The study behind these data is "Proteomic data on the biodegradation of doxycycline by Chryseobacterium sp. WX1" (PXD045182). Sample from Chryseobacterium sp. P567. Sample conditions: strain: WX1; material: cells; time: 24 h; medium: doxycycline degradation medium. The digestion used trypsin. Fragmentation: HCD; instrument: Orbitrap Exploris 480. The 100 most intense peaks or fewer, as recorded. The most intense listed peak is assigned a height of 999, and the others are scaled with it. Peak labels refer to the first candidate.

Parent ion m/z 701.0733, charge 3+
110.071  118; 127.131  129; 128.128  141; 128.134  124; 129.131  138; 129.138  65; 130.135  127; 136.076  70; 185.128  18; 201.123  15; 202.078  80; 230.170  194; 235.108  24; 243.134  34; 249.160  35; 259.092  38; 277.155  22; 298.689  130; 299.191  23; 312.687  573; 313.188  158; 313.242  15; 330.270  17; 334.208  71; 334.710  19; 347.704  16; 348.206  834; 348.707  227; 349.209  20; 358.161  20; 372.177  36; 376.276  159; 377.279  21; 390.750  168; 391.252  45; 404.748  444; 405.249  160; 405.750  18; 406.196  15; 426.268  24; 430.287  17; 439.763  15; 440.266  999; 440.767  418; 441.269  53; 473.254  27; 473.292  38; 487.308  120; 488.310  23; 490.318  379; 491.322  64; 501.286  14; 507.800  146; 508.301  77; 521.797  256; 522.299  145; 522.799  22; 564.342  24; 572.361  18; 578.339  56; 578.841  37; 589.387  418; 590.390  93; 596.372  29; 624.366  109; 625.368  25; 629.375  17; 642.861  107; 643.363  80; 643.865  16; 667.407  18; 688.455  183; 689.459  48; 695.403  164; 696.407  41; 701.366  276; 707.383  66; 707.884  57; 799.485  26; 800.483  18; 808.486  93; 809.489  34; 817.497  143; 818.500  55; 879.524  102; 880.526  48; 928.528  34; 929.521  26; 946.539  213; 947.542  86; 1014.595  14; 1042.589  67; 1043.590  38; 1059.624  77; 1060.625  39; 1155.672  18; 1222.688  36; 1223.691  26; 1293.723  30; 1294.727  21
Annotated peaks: 376.276 is y1 +K(+229.16); 490.318 is y2 +N; 589.387 is y3 +V; 688.455 is y4 +V; 817.497 is y5 +E; 946.539 is y6 +E; 1059.624 is y7 +I; 1222.688 is y8 +Y; 1293.723 is y9 +A; 430.287 is b2 +(+229.16)-TV; 487.308 is b3 +G; 624.366 is b4 +H; 312.687 is b4^2+; 695.403 is b5 +A; 348.206 is b5^2+; 808.486 is b6 +I; 404.748 is b6^2+; 879.524 is b7 +A; 440.266 is b7^2+; 1042.589 is b8 +Y; 521.797 is b8^2+; 1155.672 is b9 +I; 578.339 is b9^2+; 642.861 is b10^2+ +E; 707.383 is b11^2+ +E; 473.292 is y2-NH3; 572.361 is y3-NH3; 799.485 is y5-H2O; 928.528 is y6-H2O; 596.372 is a4; 667.407 is a5; 1014.595 is a8; 185.128 is int AI; 235.108 is int AY; 243.134 is int IE; 249.160 is int YI-CO; 259.092 is int EE; 277.155 is int YI; 313.188 is int VVN; 358.161 is int EEV; 372.177 is int IEE; 406.196 is int YIE; 110.071 is imm. H; 136.076 is imm. Y; 230.170 is cleaved tag; 127.131 is tag reporter; 128.128 is tag reporter; 128.134 is tag reporter; 129.131 is tag reporter; 129.138 is tag reporter; 130.135 is tag reporter; 348.707 is b5^2+ M+1; 349.209 is b5^2+ M+2; 377.279 is y1 M+1; 405.249 is b6^2+ M+1; 405.750 is b6^2+ M+2; 440.767 is b7^2+ M+1; 441.269 is b7^2+ M+2; 488.310 is b3 M+1; 491.322 is y2 M+1; 522.299 is b8^2+ M+1; 522.799 is b8^2+ M+2; 578.841 is b9^2+ M+1; 590.390 is y3 M+1; 625.368 is b4 M+1; 643.363 is b10^2+ M+1; 643.865 is b10^2+ M+2; 689.459 is y4 M+1; 696.407 is b5 M+1; 707.884 is b11^2+ M+1; 800.483 is y5-H2O M+1; 809.489 is b6 M+1; 818.500 is y5 M+1; 880.526 is b7 M+1; 947.542 is y6 M+1; 1043.590 is b8 M+1; 1060.625 is y7 M+1; 1223.691 is y8 M+1; 1294.727 is y9 M+1
Top hit: (+229.16)-TVGHAIAYIEEVVNK(+229.16) (0.99)
Mods: a TMT 6/10/11-plex tag on the N-terminus and a TMT 6/10/11-plex tag on K15
Calculated monoisotopic mass: 2100.1985 Da
Backbone bonds with an ion: 13 of 14
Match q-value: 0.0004
Termini: one end was not made by the enzyme